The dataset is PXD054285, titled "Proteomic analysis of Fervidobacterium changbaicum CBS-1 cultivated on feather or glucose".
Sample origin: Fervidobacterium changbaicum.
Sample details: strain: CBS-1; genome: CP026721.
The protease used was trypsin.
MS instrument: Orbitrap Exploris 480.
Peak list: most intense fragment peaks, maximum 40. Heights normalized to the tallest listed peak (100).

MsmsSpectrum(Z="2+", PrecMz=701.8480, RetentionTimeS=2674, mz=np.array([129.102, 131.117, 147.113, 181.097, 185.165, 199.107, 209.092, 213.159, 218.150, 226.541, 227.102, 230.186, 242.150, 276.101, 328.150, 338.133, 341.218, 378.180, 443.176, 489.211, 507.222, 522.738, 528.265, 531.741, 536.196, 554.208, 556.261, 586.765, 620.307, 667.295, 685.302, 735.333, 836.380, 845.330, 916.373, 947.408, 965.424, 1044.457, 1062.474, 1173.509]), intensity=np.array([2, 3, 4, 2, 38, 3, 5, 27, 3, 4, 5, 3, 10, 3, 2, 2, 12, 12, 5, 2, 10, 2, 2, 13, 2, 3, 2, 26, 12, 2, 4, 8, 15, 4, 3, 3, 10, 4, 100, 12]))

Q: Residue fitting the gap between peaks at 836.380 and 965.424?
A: Difference 129.044, in line with glutamate (E) (residue mass 129.043).

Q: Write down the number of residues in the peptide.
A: Its length is 12 residues.

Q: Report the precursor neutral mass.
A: Multiplying (m/z − 1.00728) by 2 gives a neutral mass of 1401.681 Da.

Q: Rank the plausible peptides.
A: VLQPETDLEC(cam)AK 0.99

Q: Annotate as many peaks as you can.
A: y1 147.113 | y2 218.150 | y3 378.180 | y4 507.222 | y5 620.307 | y6 735.333 | y7 836.380 | y8 965.424 | y9 1062.474 | y9(2+) 531.741 | b2 213.159 | b3 341.218 | y1-H2O 129.102 | y4-H2O 489.211 | y8-H2O 947.408 | y9-H2O 1044.457 | y9-H2O(2+) 522.738 | y10-NH3 1173.509 | y10-H2O(2+) 586.765 | a2 185.165 | PE-CO internal 199.107 | PE-H2O internal 209.092 | PE internal 227.102 | LQ internal 242.150 | PET internal 328.150 | PETD internal 443.176 | PETDL internal 556.261 | PETDLE internal 685.302

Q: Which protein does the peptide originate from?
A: Ferredoxin (CBS1_07995, A0ABX5QT23), residues 34 to 45.